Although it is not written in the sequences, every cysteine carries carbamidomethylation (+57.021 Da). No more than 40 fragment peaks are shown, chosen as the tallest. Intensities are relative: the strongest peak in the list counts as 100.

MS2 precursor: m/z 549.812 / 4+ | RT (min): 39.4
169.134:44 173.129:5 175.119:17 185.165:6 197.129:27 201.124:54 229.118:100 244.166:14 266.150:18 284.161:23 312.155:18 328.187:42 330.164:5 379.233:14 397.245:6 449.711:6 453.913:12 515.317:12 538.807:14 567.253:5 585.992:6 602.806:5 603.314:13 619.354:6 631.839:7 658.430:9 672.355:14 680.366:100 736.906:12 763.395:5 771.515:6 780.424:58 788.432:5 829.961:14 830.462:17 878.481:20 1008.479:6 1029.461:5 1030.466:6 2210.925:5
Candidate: VEVLPVSLPGEHGQRLPVNR
Confidence: 99%
Modified residues: none
Chemical formula: C97H162N30O28
Share of listed intensity explained: 78%
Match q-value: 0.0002
Protein: Fibronectin (Fn1, P11276)
Taxon: Mus musculus
Precursor neutral mass: 2195.219 Da
Residues whose order the peaks leave open: V1-E2, G10-E11, H12-N19
Fragment matches: 175.119 y(1), 538.807 y(9)++, 631.839 y(11)++, 680.366 y(12)++, 453.913 y(12)+++, 736.906 y(13)++, 780.424 y(14)++, 829.961 y(15)++, 878.481 y(16)++, 585.992 y(16)+++, 229.118 b(2), 328.187 b(3), 201.124 a(2), 169.134 int PV-CO, 197.129 int PV, 266.150 int PVS-H2O, 284.161 int PVS, 397.245 int LPVS, 830.462 y(15)++ isotope

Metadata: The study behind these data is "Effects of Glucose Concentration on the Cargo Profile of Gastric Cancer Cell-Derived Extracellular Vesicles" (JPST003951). The specimen is from Mus musculus. Sample conditions: strain: GAN-KP gastric cancer cells; material: extracellular vesicles from conditioned medium. Digested with trypsin. The peptides were measured on Q Exactive.